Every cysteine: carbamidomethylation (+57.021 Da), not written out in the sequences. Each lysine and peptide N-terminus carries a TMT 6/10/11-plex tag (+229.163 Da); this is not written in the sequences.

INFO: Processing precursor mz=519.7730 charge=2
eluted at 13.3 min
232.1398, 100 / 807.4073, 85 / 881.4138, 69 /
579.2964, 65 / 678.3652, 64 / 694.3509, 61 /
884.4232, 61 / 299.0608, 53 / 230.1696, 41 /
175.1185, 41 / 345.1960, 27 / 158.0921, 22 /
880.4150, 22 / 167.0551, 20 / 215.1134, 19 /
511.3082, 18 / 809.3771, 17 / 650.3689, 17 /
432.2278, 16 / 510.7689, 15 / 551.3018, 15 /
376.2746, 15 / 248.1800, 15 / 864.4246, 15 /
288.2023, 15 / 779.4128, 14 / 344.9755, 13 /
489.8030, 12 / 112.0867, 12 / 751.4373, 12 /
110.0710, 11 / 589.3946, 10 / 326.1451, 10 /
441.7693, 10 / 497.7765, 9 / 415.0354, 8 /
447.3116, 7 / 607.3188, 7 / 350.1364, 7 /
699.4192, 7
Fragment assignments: 175.12 = y_1 +R; 232.14 = y_2 +G; 607.32 = y_5 +FVE; 694.35 = y_6 +S; 345.20 = b_1 +D; 432.23 = b_2 +S; 579.30 = b_3 +F; 678.37 = b_4 +V; 807.41 = b_5 +E; 864.42 = b_6 +G; 158.09 = y_1-NH3; 215.11 = y_2-NH3; 551.30 = a_3; 650.37 = a_4; 779.41 = a_5; 510.77 = precursor-H2O²⁺; 112.09 = R-NH3 immonium; 230.17 = tag ion
Candidate peptides:
1. DSFVEGR - 99%
Chemical formula: C42[13C]4H72N11[15N]O15 | Error: -2.9 ppm | Matched intensity: 60% | Backbone bonds with an ion: 6 of 6 | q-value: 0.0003 | Taxon: Chaetomium thermophilum | Stretches of unproven order: none

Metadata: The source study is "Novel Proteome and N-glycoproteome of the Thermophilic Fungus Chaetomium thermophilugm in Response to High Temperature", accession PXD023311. The sample was obtained from Thermochaetoides thermophila. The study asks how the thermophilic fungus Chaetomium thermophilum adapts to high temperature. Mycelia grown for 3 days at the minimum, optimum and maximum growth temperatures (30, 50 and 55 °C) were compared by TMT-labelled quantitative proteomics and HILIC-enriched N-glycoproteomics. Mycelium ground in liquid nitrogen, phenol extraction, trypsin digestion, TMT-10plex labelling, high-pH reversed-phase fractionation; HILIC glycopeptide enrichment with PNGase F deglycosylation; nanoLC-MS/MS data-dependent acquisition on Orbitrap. The sample: strain: CGMCC 3.17990; material: mycelium; medium: CCM medium; time: 3 days growth; temperature: 30, 50 and 55 °C mixed in one TMT set; fraction: 4. Proteolysis: trypsin. MS2 spectra: HCD, acquired on Q Exactive Plus.